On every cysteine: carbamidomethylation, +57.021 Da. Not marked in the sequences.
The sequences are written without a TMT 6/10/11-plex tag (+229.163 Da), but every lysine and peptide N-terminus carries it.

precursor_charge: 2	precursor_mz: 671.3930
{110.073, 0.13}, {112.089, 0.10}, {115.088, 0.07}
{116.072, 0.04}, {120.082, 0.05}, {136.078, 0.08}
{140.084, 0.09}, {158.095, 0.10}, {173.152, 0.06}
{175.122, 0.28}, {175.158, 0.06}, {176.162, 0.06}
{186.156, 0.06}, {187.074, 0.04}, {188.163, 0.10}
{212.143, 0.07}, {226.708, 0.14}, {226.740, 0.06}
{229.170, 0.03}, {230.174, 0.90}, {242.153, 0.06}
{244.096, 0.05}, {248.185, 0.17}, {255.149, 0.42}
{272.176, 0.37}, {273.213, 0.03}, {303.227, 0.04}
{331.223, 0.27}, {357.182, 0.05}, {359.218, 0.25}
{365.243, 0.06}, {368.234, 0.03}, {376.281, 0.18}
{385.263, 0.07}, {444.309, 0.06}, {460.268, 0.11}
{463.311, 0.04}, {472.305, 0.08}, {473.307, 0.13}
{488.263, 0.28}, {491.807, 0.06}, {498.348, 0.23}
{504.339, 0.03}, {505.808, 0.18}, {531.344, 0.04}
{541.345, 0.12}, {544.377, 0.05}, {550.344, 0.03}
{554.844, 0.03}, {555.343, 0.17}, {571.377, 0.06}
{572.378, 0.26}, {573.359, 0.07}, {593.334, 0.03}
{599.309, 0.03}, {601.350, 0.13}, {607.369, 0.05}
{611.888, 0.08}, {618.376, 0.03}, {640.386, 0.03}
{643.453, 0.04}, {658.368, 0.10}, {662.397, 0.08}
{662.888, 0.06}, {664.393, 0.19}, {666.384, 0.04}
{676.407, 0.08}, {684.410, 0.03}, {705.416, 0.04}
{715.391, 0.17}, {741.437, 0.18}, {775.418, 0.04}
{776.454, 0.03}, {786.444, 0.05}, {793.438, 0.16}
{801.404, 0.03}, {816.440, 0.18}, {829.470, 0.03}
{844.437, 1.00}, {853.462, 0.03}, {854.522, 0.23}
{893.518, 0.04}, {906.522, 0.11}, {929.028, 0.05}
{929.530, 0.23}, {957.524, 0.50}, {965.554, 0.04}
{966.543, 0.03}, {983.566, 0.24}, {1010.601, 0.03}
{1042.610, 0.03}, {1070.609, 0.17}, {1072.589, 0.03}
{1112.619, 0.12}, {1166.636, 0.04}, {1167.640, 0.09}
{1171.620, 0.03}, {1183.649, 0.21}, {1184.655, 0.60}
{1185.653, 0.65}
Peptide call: EELGGEIIPR (confident)
Formula: C56[13C]4H101N14[15N]O19; Monoisotopic mass: 1340.7503 Da; Precursor error: +15.8 ppm; Intensity explained: 53%; Cleavages seen: 9 of 9; Order taken from the database: none
Peak identities: [(112.09, "imm R-17"), (158.10, "y1-17"), (175.12, "y1"), (187.07, "int(GE)"), (230.17, "whole tag"), (244.10, "int(GGE)"), (255.15, "y2-17"), (272.18, "y2"), (331.22, "a1"), (357.18, "int(ELGG)"), (359.22, "b1"), (368.23, "y3-17"), (385.26, "y3"), (460.27, "a2"), (488.26, "b2"), (498.35, "y4"), (573.36, "a3"), (601.35, "b3"), (658.37, "b4"), (684.41, "y6"), (715.39, "b5"), (741.44, "y7"), (816.44, "a6"), (844.44, "b6"), (854.52, "y8"), (929.53, "a7"), (957.52, "b7"), (965.55, "y9-18"), (966.54, "y9-17"), (983.57, "y9"), (1042.61, "a8"), (1070.61, "b8")]

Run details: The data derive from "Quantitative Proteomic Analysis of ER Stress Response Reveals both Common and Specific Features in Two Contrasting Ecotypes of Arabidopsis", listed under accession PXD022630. Source organism: Arabidopsis thaliana. Proteolytic enzyme: trypsin. The fragmentation method was HCD, and the measurements were made on Q Exactive.